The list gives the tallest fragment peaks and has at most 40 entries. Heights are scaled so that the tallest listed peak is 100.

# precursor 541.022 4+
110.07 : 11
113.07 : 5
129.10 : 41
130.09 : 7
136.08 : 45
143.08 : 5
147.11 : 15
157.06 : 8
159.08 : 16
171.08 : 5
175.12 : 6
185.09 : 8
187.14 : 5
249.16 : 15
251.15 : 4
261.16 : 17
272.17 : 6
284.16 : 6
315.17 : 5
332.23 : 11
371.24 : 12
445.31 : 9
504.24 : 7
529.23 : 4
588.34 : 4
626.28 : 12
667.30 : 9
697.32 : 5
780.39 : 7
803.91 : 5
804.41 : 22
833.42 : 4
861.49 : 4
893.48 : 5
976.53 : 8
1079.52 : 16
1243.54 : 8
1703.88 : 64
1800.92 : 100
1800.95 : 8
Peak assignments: 1703.88 y16, 129.10 y1-18, 159.08 b2, 147.11 y1, 626.28 int(PPSTQD), 332.23 y3, 445.31 y4, 1800.95 y17, 976.53 y9, 130.09 y1-17, 315.17 int(DAK), 803.91 y15^2, 861.49 y8, 529.23 int(PSTQD), 588.34 y11^2
Best hit: ASSDPPSTQDAKDSTDLLGKK - very high, 99%
Calculated monoisotopic mass: 2160.0546 Da; Matched intensity: 39%; Backbone bonds with an ion: 10 of 20; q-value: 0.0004; Protein: Calcium/calmodulin-dependent protein kinase type IV (Camk4, P08414); Organism: Mus musculus

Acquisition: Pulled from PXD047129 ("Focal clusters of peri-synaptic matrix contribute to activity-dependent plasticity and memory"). The sample originates from Mus musculus. The study asks whether activity-dependent remodelling of peri-synaptic extracellular matrix carrying CS56 chondroitin sulfate glycoepitopes contributes to synaptic plasticity and memory in mice. CS56 co-immunoprecipitation from synaptosomal and light membrane fractions was analysed by in-gel digestion and LC-MS/MS to identify CS56-carrying or CS56-binding synaptic proteins. For digestion, trypsin was used. Data acquired on Q Exactive HF.